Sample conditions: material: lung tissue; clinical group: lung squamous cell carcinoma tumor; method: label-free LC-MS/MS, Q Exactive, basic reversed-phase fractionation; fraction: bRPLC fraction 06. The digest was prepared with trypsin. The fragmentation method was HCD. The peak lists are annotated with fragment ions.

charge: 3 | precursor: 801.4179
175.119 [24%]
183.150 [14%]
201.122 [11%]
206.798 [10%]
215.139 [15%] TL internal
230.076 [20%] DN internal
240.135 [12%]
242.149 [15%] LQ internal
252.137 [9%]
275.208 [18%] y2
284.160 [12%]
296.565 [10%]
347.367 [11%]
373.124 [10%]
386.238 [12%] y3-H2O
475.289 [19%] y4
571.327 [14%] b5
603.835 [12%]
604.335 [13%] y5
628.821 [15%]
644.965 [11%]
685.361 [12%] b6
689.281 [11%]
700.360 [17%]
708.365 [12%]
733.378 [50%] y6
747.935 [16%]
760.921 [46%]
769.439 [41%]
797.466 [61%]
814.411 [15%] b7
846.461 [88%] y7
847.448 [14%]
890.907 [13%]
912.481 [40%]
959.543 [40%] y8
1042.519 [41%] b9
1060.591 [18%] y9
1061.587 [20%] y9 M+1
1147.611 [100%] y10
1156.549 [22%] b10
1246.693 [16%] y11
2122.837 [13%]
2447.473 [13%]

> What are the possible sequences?
[Carbamyl]-ASKLQNELDNVSTLLEEAEKK [99%]

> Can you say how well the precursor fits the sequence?
The error is -0.7 ppm, given a calculated m/z of 801.4185.

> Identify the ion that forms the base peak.
m/z 1147.611 is assigned as y10, that is, the last 10 residues (STLLEEAEKK), charge 1+.